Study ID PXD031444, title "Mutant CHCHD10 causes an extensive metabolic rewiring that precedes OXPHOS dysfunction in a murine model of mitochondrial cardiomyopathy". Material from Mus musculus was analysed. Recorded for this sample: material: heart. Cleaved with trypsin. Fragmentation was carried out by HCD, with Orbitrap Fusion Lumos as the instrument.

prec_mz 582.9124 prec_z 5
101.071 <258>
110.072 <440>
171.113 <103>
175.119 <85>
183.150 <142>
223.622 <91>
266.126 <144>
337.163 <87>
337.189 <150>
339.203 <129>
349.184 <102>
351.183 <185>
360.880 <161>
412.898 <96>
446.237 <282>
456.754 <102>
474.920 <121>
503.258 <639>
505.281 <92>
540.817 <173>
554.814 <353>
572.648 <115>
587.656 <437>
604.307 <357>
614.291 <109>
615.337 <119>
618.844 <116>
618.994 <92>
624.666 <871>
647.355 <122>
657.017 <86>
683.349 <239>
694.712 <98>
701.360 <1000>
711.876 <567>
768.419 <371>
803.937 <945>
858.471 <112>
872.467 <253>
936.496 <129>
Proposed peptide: (tmtpro)-QGHREPVQGEIAHQPLQPTGPSSR
How sure: 99%
PTMs: a TMTpro tag on the N-terminus
Chemical formula: C118[13C]7H201N39[15N]2O39
Mass error: +2.6 ppm
Matched intensity: 84%
Bonds covered: 18 of 23
Protein match: Histidine-rich calcium-binding protein (Hrc, Q9WVE4)
Species: Mus musculus
Precursor neutral mass: 2909.526 Da
Peak labels: 701.360 is y7 | 803.937 is b12++ | 624.666 is b14+++ | 503.258 is y5 | 711.876 is b10++ | 110.072 is imm(H) | 768.419 is b11++ | 604.307 is y6 | 554.814 is b7++ | 446.237 is y4 | 101.071 is imm(Q) | 872.467 is b13++ | 683.349 is y7-H2O | 351.183 is y7++ | 337.189 is b6+++ | 266.126 is int HQ | 936.496 is b14++ | 339.203 is int QPL | 647.355 is b9++ | 474.920 is b10+++ | 618.844 is b8++ | 349.184 is y3 | 456.754 is b5++ | 694.712 is b16+++ | 412.898 is b8+++ | 505.281 is b6++ | 223.622 is y4++ | 337.163 is int AHQ | 657.017 is b15+++ | 175.119 is y1